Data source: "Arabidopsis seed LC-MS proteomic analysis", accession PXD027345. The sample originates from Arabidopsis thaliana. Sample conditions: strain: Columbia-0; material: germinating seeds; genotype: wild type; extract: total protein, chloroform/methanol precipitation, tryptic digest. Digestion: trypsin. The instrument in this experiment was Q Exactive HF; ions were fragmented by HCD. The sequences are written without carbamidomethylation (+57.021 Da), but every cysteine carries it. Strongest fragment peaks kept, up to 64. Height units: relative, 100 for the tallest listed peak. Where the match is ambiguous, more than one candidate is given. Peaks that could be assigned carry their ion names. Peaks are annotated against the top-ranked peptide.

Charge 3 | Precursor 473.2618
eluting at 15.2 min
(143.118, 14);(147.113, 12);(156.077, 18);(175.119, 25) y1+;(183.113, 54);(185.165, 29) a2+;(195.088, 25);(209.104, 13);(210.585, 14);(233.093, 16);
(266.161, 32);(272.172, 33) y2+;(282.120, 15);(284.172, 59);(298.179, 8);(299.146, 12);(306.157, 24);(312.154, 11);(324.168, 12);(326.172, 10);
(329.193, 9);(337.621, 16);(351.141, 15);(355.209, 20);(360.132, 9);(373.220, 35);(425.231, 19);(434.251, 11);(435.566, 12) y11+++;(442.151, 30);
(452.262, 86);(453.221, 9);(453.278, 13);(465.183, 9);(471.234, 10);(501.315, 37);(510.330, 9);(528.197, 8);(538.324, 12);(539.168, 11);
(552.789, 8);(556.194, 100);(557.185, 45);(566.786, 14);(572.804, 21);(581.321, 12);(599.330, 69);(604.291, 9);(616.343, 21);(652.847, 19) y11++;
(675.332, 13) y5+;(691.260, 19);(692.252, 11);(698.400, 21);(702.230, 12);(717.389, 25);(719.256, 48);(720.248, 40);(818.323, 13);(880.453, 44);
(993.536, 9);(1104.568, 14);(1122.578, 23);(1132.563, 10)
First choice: IVRSSLSSCRPR [0.25]
Measured neutral mass: 1416.764 Da